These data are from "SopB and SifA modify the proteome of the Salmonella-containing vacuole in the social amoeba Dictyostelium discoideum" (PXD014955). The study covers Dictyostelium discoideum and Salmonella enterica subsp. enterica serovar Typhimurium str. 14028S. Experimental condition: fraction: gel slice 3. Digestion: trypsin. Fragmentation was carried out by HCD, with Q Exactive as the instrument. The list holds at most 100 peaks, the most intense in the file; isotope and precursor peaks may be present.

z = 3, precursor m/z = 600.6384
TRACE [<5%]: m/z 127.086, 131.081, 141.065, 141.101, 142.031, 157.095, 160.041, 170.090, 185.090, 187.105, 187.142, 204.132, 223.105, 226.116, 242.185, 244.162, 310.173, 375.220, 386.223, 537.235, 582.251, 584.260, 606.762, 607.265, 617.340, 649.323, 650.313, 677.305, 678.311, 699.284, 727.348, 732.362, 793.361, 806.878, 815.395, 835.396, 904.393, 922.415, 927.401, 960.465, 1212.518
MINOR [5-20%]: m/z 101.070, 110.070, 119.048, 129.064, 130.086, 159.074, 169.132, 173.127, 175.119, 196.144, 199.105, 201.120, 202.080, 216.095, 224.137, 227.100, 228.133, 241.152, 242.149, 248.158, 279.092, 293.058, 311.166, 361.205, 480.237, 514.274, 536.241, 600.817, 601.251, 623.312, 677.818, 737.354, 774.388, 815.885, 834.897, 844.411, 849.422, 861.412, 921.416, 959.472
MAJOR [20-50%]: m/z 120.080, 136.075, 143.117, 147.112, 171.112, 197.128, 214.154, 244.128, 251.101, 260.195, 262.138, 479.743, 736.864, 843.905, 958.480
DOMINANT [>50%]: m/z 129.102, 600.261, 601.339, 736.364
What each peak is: 147.112 = y1, 260.195 = y2, 375.220 = y3, 617.340 = y5, 732.362 = y6, 623.312 = y10²⁺, 736.364 = y12²⁺, 815.395 = y14²⁺, 843.905 = y15²⁺, 171.112 = b2, 228.133 = b3, 129.102 = y1-H2O, 130.086 = y1-NH3, 242.185 = y2-H2O, 727.348 = y12-H2O²⁺, 806.878 = y14-NH3²⁺, 834.897 = y15-H2O²⁺, 311.166 = b4-H2O, 143.117 = a2, 216.095 = internal-GGT, 101.070 = imm. Q, 736.864 = y12²⁺+i, 835.396 = y15-H2O²⁺+i, 844.411 = y15²⁺+i
Best candidate: LGGTPEEQQKDIEDLK (confidence 0.99)
Elemental formula: C76H126N20O30 | Calculated mass: 1798.8949 Da | Precursor error: -0.8 ppm | Explained intensity: 33% | Bond coverage: 10 of 15 | Protein match: Clustered mitochondria protein homolog (clua, O15818) | Protein's organism: Dictyostelium discoideum | Observed mass: 1798.893 Da | Order taken from the database: P5-E6, E7-K10, I12-E13